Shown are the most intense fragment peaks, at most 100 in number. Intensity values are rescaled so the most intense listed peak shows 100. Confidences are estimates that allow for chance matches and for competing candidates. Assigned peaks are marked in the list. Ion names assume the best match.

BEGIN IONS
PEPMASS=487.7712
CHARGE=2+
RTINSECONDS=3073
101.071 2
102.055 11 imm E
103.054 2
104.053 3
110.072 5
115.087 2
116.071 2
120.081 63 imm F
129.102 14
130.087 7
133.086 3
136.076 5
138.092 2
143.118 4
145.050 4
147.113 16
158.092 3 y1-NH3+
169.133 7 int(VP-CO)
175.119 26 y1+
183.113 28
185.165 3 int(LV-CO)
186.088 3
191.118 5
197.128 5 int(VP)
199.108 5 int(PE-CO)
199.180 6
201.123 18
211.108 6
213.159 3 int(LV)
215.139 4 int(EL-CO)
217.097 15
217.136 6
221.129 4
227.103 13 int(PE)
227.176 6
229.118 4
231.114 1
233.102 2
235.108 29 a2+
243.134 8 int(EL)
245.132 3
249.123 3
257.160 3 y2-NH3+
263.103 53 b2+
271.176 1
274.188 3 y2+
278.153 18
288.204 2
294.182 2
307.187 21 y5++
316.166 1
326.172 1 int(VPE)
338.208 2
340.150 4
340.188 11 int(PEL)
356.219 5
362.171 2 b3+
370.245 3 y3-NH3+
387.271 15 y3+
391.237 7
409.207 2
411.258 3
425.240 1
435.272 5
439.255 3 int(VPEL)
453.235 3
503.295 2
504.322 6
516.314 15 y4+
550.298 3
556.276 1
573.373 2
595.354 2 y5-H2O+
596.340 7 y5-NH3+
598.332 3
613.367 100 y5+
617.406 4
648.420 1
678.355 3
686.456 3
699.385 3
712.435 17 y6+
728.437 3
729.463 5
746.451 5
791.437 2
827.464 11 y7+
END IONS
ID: FDVPELVR (very strong, 99%)
Modifications: none | Formula: C45H71N11O13 | Precursor mass error: +4.7 ppm | Matched intensity: 61% | Backbone bonds with an ion: 7 of 7 | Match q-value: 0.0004 | From protein: NADH dehydrogenase [ubiquinone] 1 alpha subcomplex subunit 10, mitochondrial (ND-42, P91929) | Position in protein: 355-362 | Organism: Drosophila melanogaster | Observed mass: 973.528 Da | Order not fixed by the main ion series: none
Probably co-isolated: EVELLIMK, charge 2, m/z 487.79; its peaks: y1+ 147.113, b2+ 229.118, y2+ 278.153, y3+ 391.237, y4+ 504.322, y5+ 617.406, y6+ 746.451

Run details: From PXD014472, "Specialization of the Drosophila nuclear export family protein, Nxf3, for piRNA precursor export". Organism(s): Drosophila melanogaster. Experimental condition: strain: w1118; material: ovary; genotype: wild type (control); time: 3-5 days old; treatment: Nxf3 immunoprecipitation; extract: anti-Nxf3 immunoprecipitate, on-bead trypsin digest. The proteins were cleaved with trypsin. MS instrument: Q Exactive HF | fragmentation: HCD.